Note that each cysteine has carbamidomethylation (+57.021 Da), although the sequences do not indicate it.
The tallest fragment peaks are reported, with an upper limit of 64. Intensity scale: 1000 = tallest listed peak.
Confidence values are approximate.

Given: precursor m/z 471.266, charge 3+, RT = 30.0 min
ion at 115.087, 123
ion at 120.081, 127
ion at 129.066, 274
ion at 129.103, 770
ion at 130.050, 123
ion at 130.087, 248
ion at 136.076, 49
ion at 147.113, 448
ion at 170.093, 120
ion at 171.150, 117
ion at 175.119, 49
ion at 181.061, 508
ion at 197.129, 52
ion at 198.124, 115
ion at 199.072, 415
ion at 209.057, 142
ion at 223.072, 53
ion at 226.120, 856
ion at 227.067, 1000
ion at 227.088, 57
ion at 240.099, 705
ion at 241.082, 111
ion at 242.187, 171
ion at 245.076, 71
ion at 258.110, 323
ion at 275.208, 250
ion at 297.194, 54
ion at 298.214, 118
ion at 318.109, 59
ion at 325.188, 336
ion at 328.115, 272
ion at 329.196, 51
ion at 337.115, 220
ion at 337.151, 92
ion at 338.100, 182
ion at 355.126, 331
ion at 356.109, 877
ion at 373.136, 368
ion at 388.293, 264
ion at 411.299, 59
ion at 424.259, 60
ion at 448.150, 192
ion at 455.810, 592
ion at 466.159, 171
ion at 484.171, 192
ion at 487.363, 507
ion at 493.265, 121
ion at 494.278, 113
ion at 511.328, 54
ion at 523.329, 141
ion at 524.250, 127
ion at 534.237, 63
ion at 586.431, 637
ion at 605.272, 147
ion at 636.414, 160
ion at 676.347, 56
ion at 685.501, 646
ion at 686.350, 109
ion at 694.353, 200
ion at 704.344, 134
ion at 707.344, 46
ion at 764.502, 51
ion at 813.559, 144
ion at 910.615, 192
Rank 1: EDEQPQVVVLKK
Confidence: very strong
Modifications: none | Calculated mass: 1410.7718 Da | Protein: Uncharacterized protein KIAA1143 (KIAA1143, Q96AT1) | Location: 53-64
Peak labels:
ion at 115.087, 123 [unknown]
ion at 120.081, 127 [unknown]
ion at 129.066, 274 [unknown]
ion at 129.103, 770 [y1-H2O]
ion at 130.050, 123 [unknown]
ion at 130.087, 248 [y1-NH3]
ion at 136.076, 49 [unknown]
ion at 147.113, 448 [y1]
ion at 170.093, 120 [unknown]
ion at 171.150, 117 [unknown]
ion at 175.119, 49 [unknown]
ion at 181.061, 508 [unknown]
ion at 197.129, 52 [unknown]
ion at 198.124, 115 [unknown]
ion at 199.072, 415 [unknown]
ion at 209.057, 142 [unknown]
ion at 223.072, 53 [unknown]
ion at 226.120, 856 [unknown]
ion at 227.067, 1000 [b2-H2O]
ion at 227.088, 57 [unknown]
ion at 240.099, 705 [unknown]
ion at 241.082, 111 [unknown]
ion at 242.187, 171 [unknown]
ion at 245.076, 71 [b2]
ion at 258.110, 323 [unknown]
ion at 275.208, 250 [y2]
ion at 297.194, 54 [unknown]
ion at 298.214, 118 [internal VVV]
ion at 318.109, 59 [unknown]
ion at 325.188, 336 [internal PQV]
ion at 328.115, 272 [unknown]
ion at 329.196, 51 [unknown]
ion at 337.115, 220 [unknown]
ion at 337.151, 92 [unknown]
ion at 338.100, 182 [unknown]
ion at 355.126, 331 [internal DEQ-H2O]
ion at 356.109, 877 [b3-H2O]
ion at 373.136, 368 [internal DEQ]
ion at 388.293, 264 [y3]
ion at 411.299, 59 [internal VVVL]
ion at 424.259, 60 [internal PQVV]
ion at 448.150, 192 [unknown]
ion at 455.810, 592 [y8++]
ion at 466.159, 171 [unknown]
ion at 484.171, 192 [b4-H2O]
ion at 487.363, 507 [y4]
ion at 493.265, 121 [unknown]
ion at 494.278, 113 [unknown]
ion at 511.328, 54 [y9-NH3++]
ion at 523.329, 141 [internal PQVVV]
ion at 524.250, 127 [unknown]
ion at 534.237, 63 [unknown]
ion at 586.431, 637 [y5]
ion at 605.272, 147 [unknown]
ion at 636.414, 160 [internal PQVVVL]
ion at 676.347, 56 [unknown]
ion at 685.501, 646 [y6]
ion at 686.350, 109 [unknown]
ion at 694.353, 200 [unknown]
ion at 704.344, 134 [unknown]
ion at 707.344, 46 [unknown]
ion at 764.502, 51 [unknown]
ion at 813.559, 144 [y7]
ion at 910.615, 192 [y8]

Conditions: Sample organism: Homo sapiens. enzyme=trypsin. Precursor fragmentation: HCD.